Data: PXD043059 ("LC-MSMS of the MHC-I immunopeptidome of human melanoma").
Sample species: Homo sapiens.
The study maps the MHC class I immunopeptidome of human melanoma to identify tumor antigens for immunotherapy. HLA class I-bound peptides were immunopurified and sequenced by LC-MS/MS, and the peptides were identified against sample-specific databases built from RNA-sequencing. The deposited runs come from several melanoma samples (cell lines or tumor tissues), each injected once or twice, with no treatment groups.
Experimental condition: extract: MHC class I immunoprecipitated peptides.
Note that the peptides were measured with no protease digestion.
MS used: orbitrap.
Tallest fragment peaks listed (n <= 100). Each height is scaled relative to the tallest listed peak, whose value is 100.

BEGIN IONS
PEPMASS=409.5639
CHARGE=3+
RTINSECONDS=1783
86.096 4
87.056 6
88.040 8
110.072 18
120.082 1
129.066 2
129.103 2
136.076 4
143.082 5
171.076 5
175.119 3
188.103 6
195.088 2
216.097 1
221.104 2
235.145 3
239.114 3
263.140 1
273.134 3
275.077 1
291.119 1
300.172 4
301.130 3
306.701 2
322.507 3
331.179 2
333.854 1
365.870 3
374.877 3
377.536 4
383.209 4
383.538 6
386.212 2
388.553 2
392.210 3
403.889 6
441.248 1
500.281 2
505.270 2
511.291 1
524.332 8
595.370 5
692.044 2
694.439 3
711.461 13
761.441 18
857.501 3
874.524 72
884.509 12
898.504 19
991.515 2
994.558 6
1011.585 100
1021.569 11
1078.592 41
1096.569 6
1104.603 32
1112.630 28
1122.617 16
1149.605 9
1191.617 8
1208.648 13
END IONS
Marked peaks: 86.096 -> imm. L/I | 87.056 -> a(1) | 110.072 -> imm. H | 136.076 -> imm. Y | 188.103 -> a(2) | 216.097 -> b(2) | 221.104 -> int(TH-H2O) | 235.145 -> int(YV-CO) | 239.114 -> int(TH) | 263.140 -> int(YV) | 273.134 -> int(HY-CO) | 301.130 -> int(HY) | 306.701 -> y(5)++ | 403.889 -> parent-NH3+++ | 524.332 -> y(4)-NH3 | 595.370 -> y(5)-NH3 | 694.439 -> y(6)-NH3 | 711.461 -> y(6) | 857.501 -> y(7)-NH3 | 874.524 -> y(7) | 994.558 -> y(8)-NH3 | 1011.585 -> y(8) | 1112.630 -> y(9)
Top candidate: NTHYVAPRRL
Confidence in the match: 65%
Runners-up: NTHYVAPRRI [30%]
These differ only by I and L, which have the same mass.
Measured neutral mass: 1225.670 Da